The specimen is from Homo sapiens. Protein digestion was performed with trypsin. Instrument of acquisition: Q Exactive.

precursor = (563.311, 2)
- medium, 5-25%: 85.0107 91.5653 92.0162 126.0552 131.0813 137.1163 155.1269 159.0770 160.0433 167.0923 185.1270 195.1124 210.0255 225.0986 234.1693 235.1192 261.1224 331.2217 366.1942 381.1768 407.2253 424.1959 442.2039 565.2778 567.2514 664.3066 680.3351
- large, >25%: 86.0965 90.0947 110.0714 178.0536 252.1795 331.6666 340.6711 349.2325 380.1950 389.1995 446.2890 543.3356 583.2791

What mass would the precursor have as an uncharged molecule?
That works out to 1124.607 Da: (m/z − 1.00728) × 2.

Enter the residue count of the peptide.
Residue count: 11.

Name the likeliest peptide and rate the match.
GTSSHLPPPPK[Label:13C(6)15N(2)] [99%]

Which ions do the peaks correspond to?
* 86.0965 = imm L/I
* 110.0714 = imm H
* 131.0813 = a(2)
* 137.1163 = y(1)-H2O
* 155.1269 = y(1)
* 159.0770 = b(2)
* 195.1124 = int. PP
* 225.0986 = int. SH
* 234.1693 = y(2)-H2O
* 252.1795 = y(2)
* 331.2217 = y(3)-H2O
* 331.6666 = b(7)-H2O++
* 340.6711 = b(7)++
* 349.2325 = y(3)
* 380.1950 = b(8)-H2O++
* 389.1995 = b(8)++
* 446.2890 = y(4)
* 543.3356 = y(5)
* 565.2778 = b(6)-H2O
* 583.2791 = b(6)
* 680.3351 = b(7)

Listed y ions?
y1, y2, y3, y4 and y5.